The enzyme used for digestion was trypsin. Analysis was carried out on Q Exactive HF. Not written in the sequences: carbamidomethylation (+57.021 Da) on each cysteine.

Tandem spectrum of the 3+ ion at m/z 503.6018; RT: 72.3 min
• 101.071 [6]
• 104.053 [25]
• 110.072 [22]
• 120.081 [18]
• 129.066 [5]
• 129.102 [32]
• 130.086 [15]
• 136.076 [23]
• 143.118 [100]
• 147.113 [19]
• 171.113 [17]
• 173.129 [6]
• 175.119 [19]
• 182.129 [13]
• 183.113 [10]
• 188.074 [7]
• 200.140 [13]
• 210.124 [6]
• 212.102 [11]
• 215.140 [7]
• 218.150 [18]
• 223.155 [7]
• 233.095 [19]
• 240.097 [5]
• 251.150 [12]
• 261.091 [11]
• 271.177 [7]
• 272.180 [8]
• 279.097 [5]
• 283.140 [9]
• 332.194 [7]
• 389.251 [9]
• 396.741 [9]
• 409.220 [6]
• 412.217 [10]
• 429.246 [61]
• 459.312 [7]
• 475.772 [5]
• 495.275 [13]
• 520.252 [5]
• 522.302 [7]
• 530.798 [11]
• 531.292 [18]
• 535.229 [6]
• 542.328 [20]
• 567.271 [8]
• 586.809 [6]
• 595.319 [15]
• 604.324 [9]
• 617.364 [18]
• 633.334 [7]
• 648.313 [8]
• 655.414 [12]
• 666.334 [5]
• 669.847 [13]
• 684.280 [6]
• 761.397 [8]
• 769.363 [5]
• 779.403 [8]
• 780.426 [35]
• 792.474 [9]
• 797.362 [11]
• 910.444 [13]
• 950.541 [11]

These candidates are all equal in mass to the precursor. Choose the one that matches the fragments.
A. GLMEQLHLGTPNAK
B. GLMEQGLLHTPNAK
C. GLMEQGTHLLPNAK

C, sequence GLMEQGTHLLPNAK. Matched b and y fragment ions: 9 for A, 10 for B and 13 for C.

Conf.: high, 99%
Peak annotations:
101.071  Imm-Q
104.053  Imm-M
110.072  Imm-H
129.102  y1-H2O
130.086  y1-NH3
143.118  a2
147.113  y1
171.113  b2
200.140  y2-H2O
212.102  int(PN)
218.150  y2
223.155  int(HL-CO)
233.095  int(ME-CO)
251.150  int(HL)
261.091  int(ME)
283.140  int(PNA)
332.194  y3
396.741  y7²⁺
409.220  int(GTHL)
412.217  y4-NH3
429.246  y4
475.772  y9²⁺
530.798  y10-H2O²⁺
531.292  y10-NH3²⁺
542.328  y5
595.319  y11-H2O²⁺
604.324  y11²⁺
655.414  y6
669.847  y12²⁺
792.474  y7
950.541  y9